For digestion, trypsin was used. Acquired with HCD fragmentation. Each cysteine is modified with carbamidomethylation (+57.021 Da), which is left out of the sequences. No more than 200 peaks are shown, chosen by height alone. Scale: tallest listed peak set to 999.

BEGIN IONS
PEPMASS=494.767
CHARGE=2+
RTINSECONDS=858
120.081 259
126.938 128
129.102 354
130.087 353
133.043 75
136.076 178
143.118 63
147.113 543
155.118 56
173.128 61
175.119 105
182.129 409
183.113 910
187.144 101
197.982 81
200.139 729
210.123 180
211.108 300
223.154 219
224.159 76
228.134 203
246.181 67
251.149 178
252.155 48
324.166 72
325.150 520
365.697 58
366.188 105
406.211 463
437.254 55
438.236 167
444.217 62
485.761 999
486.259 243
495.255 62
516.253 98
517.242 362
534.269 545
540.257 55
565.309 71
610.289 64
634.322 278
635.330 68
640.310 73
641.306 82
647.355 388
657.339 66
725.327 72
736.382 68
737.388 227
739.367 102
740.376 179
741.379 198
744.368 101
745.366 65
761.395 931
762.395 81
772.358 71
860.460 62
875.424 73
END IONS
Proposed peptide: QVNLQCVK
Assignment confidence: almost certain
Mods: only the fixed ones
Explained intensity: 62%
Backbone bonds with an ion: 7 of 7
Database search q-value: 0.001
Peak identities: y1 (147.113) | y2 (246.181) | y3 (406.211) | y4 (534.269) | y5 (647.355) | y6 (761.395) | y7 (860.460) | b2 (228.134) | y1-H2O (129.102) | y1-NH3 (130.087) | y4-NH3 (517.242) | y6-NH3 (744.368) | b2-H2O (210.123) | b2-NH3 (211.108) | b3-H2O (324.166) | b3-NH3 (325.150) | b4-H2O (437.254) | b4-NH3 (438.236) | b5-H2O (565.309) | a2 (200.139) | precursor-H2O++ (485.761) | Imm-C(cam) (133.043) | precursor-H2O++ iso1 (486.259) | y6-NH3 iso1 (745.366) | y6 iso1 (762.395)